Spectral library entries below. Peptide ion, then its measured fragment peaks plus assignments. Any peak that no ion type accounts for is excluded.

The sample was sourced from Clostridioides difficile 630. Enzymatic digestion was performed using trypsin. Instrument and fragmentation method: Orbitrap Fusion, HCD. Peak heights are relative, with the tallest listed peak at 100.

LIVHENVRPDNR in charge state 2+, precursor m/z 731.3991
175.119	12	y1
199.180	13	a2
209.140	2	internal VH-CO
227.176	16	b2
237.134	4	internal VH
267.108	3	internal HE
272.135	13	y2-NH3
289.162	100	y2
366.175	3	internal VHE
435.306	4	a4
435.730	3	y7++
463.303	5	b4
480.220	2	internal VHEN
484.215	2	y4-NH3
501.243	12	y4
560.269	13	y9-NH3++
568.782	9	y9++
592.350	5	b5
609.802	5	y10-NH3++
618.315	10	y10++
640.314	2	y5-NH3
674.858	3	y11++
706.388	3	b6
722.395	7	precursor-H2O++
722.889	22	precursor-NH3++
739.391	2	y6-NH3
805.456	4	b7
853.436	8	y7-NH3
870.451	3	y7
944.531	3	b8-NH3
961.557	8	b8
982.474	12	y8-NH3
999.504	3	y8
1119.533	8	y9-NH3
1136.562	3	y9
1156.618	3	b10-NH3
1173.638	64	b10
1287.679	3	b11
Confidence in the match: 0.99

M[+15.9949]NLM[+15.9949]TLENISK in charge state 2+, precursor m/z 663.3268
147.112	23	y1
198.088	25	b2-CH4SO
216.133	21	y2-H2O
234.144	69	y2
245.060	22	b2-NH3
262.086	100	b2
311.171	32	b3-CH4SO
358.139	19	b3-NH3
375.170	61	b3
461.271	43	y4
590.317	49	y5
703.395	35	y6
804.441	66	y7
887.487	52	y8-CH4SO
951.482	44	y8
Confidence in the match: 0.99

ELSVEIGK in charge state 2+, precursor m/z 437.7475
147.113	16	y1
173.129	1	internal LS-CO
186.124	18	y2-H2O
187.108	37	y2-NH3
201.124	5	internal LS
204.135	100	y2
215.139	87	a2
225.124	18	b2-H2O
229.119	11	internal VE
243.134	8	b2
273.170	2	y5++
282.145	1	internal EIG-H2O
298.140	3	internal SVE-H2O
299.208	2	y3-H2O
300.157	2	internal EIG
312.156	13	b3-H2O
316.151	51	internal SVE
317.218	61	y3
342.205	1	internal VEI
411.225	8	b4-H2O
428.251	48	y4-H2O
446.261	60	y4
545.331	19	y5
614.352	3	y6-H2O
632.363	54	y6
745.449	12	y7
Confidence in the match: 0.99

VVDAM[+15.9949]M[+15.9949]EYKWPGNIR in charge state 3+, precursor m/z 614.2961
159.091	5	imm(W)
171.149	64	a2
175.118	12	y1
187.071	8	internal DA
199.145	14	b2
292.164	4	internal YK
334.105	7	internal DAM[+15.9949]
459.266	5	y4
539.294	7	y5-NH3
556.320	100	y5
732.359	8	y12-CH4SO++
742.403	51	y6
764.359	5	y12++
789.873	33	y13-CH4SO++
821.878	9	y13++
870.503	28	y7
1033.564	18	y8
1162.602	9	y9
1309.653	4	y10
Confidence in the match: 0.99